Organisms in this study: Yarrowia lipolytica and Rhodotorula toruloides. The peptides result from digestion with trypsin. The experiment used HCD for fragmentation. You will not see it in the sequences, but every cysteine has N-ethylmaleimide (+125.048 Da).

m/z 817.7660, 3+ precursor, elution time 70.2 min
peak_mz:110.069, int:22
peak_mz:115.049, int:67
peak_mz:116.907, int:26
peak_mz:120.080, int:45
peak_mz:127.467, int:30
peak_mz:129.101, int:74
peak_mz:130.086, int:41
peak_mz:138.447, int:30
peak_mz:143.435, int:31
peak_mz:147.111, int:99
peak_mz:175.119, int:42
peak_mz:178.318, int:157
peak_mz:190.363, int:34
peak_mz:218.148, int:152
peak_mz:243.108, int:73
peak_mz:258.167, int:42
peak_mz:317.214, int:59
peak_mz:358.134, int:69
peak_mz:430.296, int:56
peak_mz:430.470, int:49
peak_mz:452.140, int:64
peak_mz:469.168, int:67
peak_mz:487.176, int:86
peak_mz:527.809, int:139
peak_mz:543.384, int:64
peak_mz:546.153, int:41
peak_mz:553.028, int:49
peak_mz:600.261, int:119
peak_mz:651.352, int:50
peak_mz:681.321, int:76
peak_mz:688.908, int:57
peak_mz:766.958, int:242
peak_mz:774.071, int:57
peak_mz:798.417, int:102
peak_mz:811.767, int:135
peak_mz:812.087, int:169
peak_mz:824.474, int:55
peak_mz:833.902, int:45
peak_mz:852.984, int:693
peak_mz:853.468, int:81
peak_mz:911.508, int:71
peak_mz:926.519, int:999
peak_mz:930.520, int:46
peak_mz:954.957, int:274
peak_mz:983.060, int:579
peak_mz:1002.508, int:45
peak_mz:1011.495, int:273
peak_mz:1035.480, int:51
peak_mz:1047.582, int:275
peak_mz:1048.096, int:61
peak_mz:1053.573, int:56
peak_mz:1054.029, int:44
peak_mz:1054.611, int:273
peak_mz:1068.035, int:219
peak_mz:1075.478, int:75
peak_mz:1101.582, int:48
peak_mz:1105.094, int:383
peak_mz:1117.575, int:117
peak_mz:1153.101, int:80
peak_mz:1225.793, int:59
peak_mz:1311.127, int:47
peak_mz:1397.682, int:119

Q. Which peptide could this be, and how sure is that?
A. GGQDELFGDRPPKPAIDDILVAK, very high, 99%

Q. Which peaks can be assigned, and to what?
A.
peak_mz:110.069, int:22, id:?
peak_mz:115.049, int:67, id:b2
peak_mz:116.907, int:26, id:?
peak_mz:120.080, int:45, id:immonium F
peak_mz:127.467, int:30, id:?
peak_mz:129.101, int:74, id:y1-H2O
peak_mz:130.086, int:41, id:y1-NH3
peak_mz:138.447, int:30, id:?
peak_mz:143.435, int:31, id:?
peak_mz:147.111, int:99, id:y1
peak_mz:175.119, int:42, id:?
peak_mz:178.318, int:157, id:?
peak_mz:190.363, int:34, id:?
peak_mz:218.148, int:152, id:y2
peak_mz:243.108, int:73, id:b3
peak_mz:258.167, int:42, id:?
peak_mz:317.214, int:59, id:y3
peak_mz:358.134, int:69, id:b4
peak_mz:430.296, int:56, id:y4
peak_mz:430.470, int:49, id:?
peak_mz:452.140, int:64, id:?
peak_mz:469.168, int:67, id:b5-H2O
peak_mz:487.176, int:86, id:b5
peak_mz:527.809, int:139, id:y10(2+)
peak_mz:543.384, int:64, id:y5
peak_mz:546.153, int:41, id:?
peak_mz:553.028, int:49, id:?
peak_mz:600.261, int:119, id:b6
peak_mz:651.352, int:50, id:?
peak_mz:681.321, int:76, id:?
peak_mz:688.908, int:57, id:y13(2+)
peak_mz:766.958, int:242, id:y14(2+)
peak_mz:774.071, int:57, id:?
peak_mz:798.417, int:102, id:?
peak_mz:811.767, int:135, id:parent-H2O(3+)
peak_mz:812.087, int:169, id:parent-NH3(3+)
peak_mz:824.474, int:55, id:y15(2+)
peak_mz:833.902, int:45, id:?
peak_mz:852.984, int:693, id:y16(2+)
peak_mz:853.468, int:81, id:?
peak_mz:911.508, int:71, id:?
peak_mz:926.519, int:999, id:y17(2+)
peak_mz:930.520, int:46, id:?
peak_mz:954.957, int:274, id:b18(2+)
peak_mz:983.060, int:579, id:y18(2+)
peak_mz:1002.508, int:45, id:?
peak_mz:1011.495, int:273, id:b19(2+)
peak_mz:1035.480, int:51, id:?
peak_mz:1047.582, int:275, id:y19(2+)
peak_mz:1048.096, int:61, id:?
peak_mz:1053.573, int:56, id:?
peak_mz:1054.029, int:44, id:?
peak_mz:1054.611, int:273, id:y10
peak_mz:1068.035, int:219, id:b20(2+)
peak_mz:1075.478, int:75, id:b10
peak_mz:1101.582, int:48, id:?
peak_mz:1105.094, int:383, id:y20(2+)
peak_mz:1117.575, int:117, id:b21(2+)
peak_mz:1153.101, int:80, id:b22(2+)
peak_mz:1225.793, int:59, id:?
peak_mz:1311.127, int:47, id:?
peak_mz:1397.682, int:119, id:b13

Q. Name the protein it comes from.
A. DNA-directed RNA polymerases I and III subunit RPAC1 (FGENESH: predicted gene_13.171, A0A0K3CPU6, Rhodotorula toruloides), residues 216 to 238; number of other genes with the same peptide: 2.

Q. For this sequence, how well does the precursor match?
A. m/z calculated: 817.7675. Resulting error: -1.8 ppm.